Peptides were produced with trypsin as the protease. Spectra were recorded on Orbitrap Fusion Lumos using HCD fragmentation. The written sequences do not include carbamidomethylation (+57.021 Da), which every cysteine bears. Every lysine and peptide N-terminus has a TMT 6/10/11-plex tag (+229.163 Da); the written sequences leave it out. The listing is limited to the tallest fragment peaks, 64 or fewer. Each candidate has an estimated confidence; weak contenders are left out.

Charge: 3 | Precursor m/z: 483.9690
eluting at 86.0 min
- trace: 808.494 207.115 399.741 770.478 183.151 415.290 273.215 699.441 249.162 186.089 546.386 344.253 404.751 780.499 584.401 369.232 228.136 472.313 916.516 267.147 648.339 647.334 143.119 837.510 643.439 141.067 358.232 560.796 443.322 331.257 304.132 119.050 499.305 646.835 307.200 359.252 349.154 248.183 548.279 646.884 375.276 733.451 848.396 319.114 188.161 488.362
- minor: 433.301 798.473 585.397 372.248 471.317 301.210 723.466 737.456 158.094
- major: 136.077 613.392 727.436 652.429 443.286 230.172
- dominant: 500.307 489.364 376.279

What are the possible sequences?
AAAGINAYLK - confident, 99%

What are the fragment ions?
- 136.077: immonium Y
- 158.094: internal NA-CO
- 186.089: internal NA
- 228.136: internal IN
- 230.172: tag ion
- 273.215: a1
- 301.210: b1
- 344.253: a2
- 349.154: internal NAY
- 359.252: y1-NH3
- 372.248: b2
- 376.279: y1
- 415.290: a3
- 443.286: b3
- 472.313: a4
- 489.364: y2
- 500.307: b4
- 585.397: a5
- 613.392: b5
- 652.429: y3
- 699.441: a6
- 723.466: y4
- 727.436: b6
- 770.478: a7
- 798.473: b7
- 837.510: y5